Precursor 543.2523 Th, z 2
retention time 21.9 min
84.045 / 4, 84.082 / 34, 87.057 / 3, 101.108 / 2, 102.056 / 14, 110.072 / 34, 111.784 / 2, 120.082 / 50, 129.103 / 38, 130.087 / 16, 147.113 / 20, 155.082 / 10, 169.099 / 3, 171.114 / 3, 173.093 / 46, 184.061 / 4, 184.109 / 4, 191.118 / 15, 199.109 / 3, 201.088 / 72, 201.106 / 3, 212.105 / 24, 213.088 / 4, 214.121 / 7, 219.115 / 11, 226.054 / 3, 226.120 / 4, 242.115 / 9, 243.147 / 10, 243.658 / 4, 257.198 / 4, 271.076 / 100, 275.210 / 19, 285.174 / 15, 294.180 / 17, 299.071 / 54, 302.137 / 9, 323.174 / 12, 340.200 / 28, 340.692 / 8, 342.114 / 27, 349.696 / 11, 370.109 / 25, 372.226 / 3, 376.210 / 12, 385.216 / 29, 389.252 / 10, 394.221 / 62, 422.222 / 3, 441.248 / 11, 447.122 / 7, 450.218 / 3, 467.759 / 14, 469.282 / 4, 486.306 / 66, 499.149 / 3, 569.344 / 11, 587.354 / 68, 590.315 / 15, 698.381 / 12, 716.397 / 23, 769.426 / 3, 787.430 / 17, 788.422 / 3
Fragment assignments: 84.045 = immonium E-H2O | 84.082 = immonium K-NH3 | 87.057 = immonium N | 101.108 = immonium K | 102.056 = immonium E | 120.082 = immonium F | 129.103 = y1-H2O | 130.087 = y1-NH3 | 147.113 = y1 | 171.114 = TP-CO internal | 173.093 = AE-CO internal | 184.109 = PN-CO internal | 191.118 = FA-CO internal | 199.109 = TP internal | 201.088 = AE internal | 212.105 = PN internal | 219.115 = FA internal | 243.147 = NK internal | 243.658 = y4^2+ | 257.198 = y2-H2O | 271.076 = a2 | 275.210 = y2 | 285.174 = y5-H2O^2+ | 294.180 = y5^2+ | 299.071 = b2 | 302.137 = AET internal | 340.200 = PNK internal | 342.114 = a3 | 349.696 = y6-H2O^2+ | 370.109 = b3 | 372.226 = y3-NH3 | 385.216 = y7-H2O^2+ | 389.252 = y3 | 394.221 = y7^2+ | 441.248 = TPNK internal | 467.759 = y8^2+ | 469.282 = y4-NH3 | 486.306 = y4 | 499.149 = b4 | 569.344 = y5-H2O | 587.354 = y5 | 698.381 = y6-H2O | 716.397 = y6 | 769.426 = y7-H2O | 787.430 = y7
Match: C[Trioxidation]FAETPNKK, fairly confident, 90%
Modified residues: trioxidation on C1
Monoisotopic mass: 1084.4859 Da
Matched intensity: 88%
Bonds covered: 8 of 8
Species: Homo sapiens
Measured neutral mass: 1084.490 Da
Order taken from the database: none

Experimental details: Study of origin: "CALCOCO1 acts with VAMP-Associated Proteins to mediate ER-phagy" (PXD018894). The material is from Homo sapiens. Enzyme used for proteolysis: trypsin. Acquisition details: instrument Q Exactive, fragmentation HCD.